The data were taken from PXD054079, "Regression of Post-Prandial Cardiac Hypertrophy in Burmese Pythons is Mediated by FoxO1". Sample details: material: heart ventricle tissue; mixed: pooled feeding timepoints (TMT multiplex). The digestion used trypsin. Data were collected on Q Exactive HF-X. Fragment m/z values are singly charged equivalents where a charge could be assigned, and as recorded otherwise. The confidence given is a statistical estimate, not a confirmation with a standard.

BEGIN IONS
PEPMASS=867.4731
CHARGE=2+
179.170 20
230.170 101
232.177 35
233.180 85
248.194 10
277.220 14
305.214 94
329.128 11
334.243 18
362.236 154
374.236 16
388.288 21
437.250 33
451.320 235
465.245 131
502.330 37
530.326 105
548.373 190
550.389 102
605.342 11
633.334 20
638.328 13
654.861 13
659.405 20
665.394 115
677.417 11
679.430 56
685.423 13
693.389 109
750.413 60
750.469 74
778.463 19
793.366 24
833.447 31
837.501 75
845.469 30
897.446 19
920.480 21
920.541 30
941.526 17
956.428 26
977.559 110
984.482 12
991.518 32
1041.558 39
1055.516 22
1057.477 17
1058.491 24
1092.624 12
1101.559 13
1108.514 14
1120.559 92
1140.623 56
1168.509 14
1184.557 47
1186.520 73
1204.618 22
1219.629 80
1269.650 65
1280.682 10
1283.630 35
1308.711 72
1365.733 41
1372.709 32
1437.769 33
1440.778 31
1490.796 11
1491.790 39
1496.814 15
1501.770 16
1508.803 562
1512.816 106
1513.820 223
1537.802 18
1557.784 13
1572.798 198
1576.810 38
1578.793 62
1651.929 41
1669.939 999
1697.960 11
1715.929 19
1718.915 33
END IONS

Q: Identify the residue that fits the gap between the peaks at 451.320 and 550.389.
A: Spacing 99.069 -> valine (V), residue mass 99.068.

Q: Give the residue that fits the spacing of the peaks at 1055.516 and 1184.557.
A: Peak-to-peak difference 129.041; matches glutamate (E), residue mass 129.043.

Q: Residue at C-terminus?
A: Lysine [K].

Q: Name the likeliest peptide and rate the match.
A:
#1 (+304.21)-GPAYGM(+15.99)SAEVK(+304.21) [firm]

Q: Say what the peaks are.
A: {"451.320": "y1", "550.389": "y2", "679.430": "y3", "750.469": "y4", "837.501": "y5", "1041.558": "y7", "1204.618": "y8", "638.328": "y9++", "1372.709": "y10", "362.236": "b1", "530.326": "b3", "693.389": "b4", "750.413": "b5", "897.446": "b6", "984.482": "b7", "1055.516": "b8", "1184.557": "b9", "1283.630": "b10", "920.541": "y6-CH4SO", "977.559": "y7-CH4SO", "1140.623": "y8-CH4SO", "1308.711": "y10-CH4SO", "833.447": "b6-CH4SO", "920.480": "b7-CH4SO", "991.518": "b8-CH4SO", "1120.559": "b9-CH4SO", "1219.629": "b10-CH4SO", "334.243": "a1", "502.330": "a3", "665.394": "a4", "305.214": "whole tag"}

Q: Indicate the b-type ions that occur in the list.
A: b1, b3, b4, b5, b6, b7, b8, b9 and b10.

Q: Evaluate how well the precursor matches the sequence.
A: We calculate m/z 867.4730, so the error is +0.1 ppm.

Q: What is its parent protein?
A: Calponin (CNN1, A0A9F2NI02), residues 9 to 19.

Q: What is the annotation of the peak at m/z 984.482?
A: The annotation at m/z 984.482 is b7, which stands for the first 7 residues (GPAYGMS), charge 1+.